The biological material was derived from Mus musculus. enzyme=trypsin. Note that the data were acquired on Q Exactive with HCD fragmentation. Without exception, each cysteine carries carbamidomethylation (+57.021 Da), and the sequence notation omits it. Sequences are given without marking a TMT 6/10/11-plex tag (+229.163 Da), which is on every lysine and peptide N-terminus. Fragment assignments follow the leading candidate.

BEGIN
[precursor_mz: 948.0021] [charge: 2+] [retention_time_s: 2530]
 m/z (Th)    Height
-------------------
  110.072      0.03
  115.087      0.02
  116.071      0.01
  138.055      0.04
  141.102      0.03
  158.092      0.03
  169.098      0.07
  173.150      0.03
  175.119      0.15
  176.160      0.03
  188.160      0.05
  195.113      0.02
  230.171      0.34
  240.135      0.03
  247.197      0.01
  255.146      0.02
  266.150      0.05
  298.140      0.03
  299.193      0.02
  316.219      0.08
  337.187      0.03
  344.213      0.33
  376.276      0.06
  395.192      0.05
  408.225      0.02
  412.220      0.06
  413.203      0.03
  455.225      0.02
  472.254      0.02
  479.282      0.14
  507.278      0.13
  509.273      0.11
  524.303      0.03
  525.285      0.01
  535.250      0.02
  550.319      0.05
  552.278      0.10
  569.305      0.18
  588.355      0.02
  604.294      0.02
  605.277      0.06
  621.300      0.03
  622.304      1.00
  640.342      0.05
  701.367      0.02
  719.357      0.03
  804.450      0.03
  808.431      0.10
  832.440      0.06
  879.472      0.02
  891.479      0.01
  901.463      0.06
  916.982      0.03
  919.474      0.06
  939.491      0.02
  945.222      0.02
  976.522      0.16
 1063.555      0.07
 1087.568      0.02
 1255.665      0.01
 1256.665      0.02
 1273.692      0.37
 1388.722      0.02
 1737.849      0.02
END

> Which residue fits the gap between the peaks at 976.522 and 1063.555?
A residue mass of 87.032, that of serine (S), matches the observed gap of 87.033.

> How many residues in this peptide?
The peptide has 16 residues.

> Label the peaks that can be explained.
mz,ion
175.119,y1+
472.254,y4+
569.305,y5+
640.342,y6+
808.431,y8+
879.472,y9+
976.522,y10+
1063.555,y11+
1273.692,y13+
1388.722,y14+
344.213,b1+
507.278,b2+
622.304,b3+
719.357,b4+
832.440,b5+
919.474,b6+
1087.568,b8+
1255.665,b10+
158.092,y1-NH3+
455.225,y4-NH3+
552.278,y5-NH3+
1256.665,y13-NH3+
604.294,b3-H2O+
605.277,b3-NH3+
901.463,b6-H2O+
316.219,a1+
479.282,a2+
804.450,a5+
891.479,a6+
939.491,prec-NH3++
141.102,int PA-CO
169.098,int PA
195.113,int PP
240.135,int APA
266.150,int PAP
298.140,int PAE
337.187,int PAPA
395.192,int PPAE
408.225,int PAPAA
413.203,int DPLS
230.171,whole tag

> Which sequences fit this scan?
NYDPLSPAPAAPPAER (confidence 99%)